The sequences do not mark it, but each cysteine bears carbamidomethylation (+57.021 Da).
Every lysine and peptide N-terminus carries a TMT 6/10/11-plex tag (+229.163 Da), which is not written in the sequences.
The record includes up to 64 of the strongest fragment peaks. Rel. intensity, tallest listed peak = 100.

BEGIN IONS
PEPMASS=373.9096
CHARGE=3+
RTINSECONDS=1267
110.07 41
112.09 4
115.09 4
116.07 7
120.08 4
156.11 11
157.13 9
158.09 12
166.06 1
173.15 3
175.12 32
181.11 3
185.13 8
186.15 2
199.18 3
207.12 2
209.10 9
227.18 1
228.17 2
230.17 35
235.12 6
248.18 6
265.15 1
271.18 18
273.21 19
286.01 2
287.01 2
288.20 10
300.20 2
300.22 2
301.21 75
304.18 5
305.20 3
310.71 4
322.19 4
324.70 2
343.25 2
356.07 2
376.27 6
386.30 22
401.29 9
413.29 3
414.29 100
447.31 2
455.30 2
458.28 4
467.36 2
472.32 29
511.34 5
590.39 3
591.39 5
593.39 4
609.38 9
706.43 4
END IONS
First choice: ALPHAILR [high, 99%]
Modified residues: only the fixed ones
Monoisotopic mass: 1118.7127 Da
Explained intensity: 84%
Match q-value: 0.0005
Specificity: one end was not made by the enzyme
Fragment annotation: 414.29 (b2), 301.21 (b1), 110.07 (imm H), 230.17 (intact tag), 175.12 (y1), 472.32 (y4), 386.30 (a2), 273.21 (a1), 271.18 (y2-17), 158.09 (y1-17), 288.20 (y2), 401.29 (y3), 209.10 (HA internal), 157.13 (AI-28 internal), 609.38 (y5), 185.13 (AI internal), 235.12 (PH internal), 511.34 (b3), 322.19 (HAI internal), 706.43 (y6), 112.09 (imm R-17), 181.11 (HA-28 internal), 199.18 (IL-28 internal), 305.20 (y5(2+)), 207.12 (PH-28 internal), 324.70 (b4(2+)), 455.30 (y4-17), 227.18 (IL internal)

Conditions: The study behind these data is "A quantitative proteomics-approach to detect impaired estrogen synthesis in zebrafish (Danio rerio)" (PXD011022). In terms of species, the sample is from Danio rerio. The protein sample was treated with trypsin for digestion. Data acquired on Q Exactive.